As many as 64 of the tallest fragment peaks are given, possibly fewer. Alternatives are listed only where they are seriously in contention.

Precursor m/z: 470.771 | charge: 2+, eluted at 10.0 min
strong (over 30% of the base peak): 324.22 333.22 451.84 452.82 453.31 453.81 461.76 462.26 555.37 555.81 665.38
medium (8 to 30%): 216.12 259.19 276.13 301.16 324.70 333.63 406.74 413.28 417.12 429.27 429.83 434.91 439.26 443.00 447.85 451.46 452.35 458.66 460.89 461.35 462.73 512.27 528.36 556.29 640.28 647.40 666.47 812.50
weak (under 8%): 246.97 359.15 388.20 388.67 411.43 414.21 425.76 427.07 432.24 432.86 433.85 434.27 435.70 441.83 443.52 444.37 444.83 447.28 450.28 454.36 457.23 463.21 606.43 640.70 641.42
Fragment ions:
259.19 b2-17
276.13 b2
301.16 y3
333.22 y6^2
413.28 b3
414.21 b3 M+1
429.27 y4
461.76 precursor-18^2
512.27 b4
528.36 y5
640.28 b5
665.38 y6
666.47 y6 M+1
Ranked matches: {"FQHVKPGK": 0.98}
Formula: C44H69N13O10
Calculated monoisotopic mass: 939.5290 Da
Explained intensity: 33%
From protein: Elongation factor P (efp, B7GPV9)
Position in protein: 26-33
Protein's organism: Bifidobacterium longum

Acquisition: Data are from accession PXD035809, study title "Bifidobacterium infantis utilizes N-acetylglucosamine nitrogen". The study covers Bifidobacterium longum subsp. infantis and Bifidobacterium longum subsp. infantis ATCC 15697 = JCM 1222 = DSM 20088. Sample details: strain: ATCC 15697 (UMA 272); material: cells; medium: modified MRS with L-cysteine 0.03% only; time: mid-exponential phase. Protease: trypsin. Instrument for these spectra: Orbitrap Fusion. Low-resolution MS/MS; allow 0.5 m/z on fragment masses.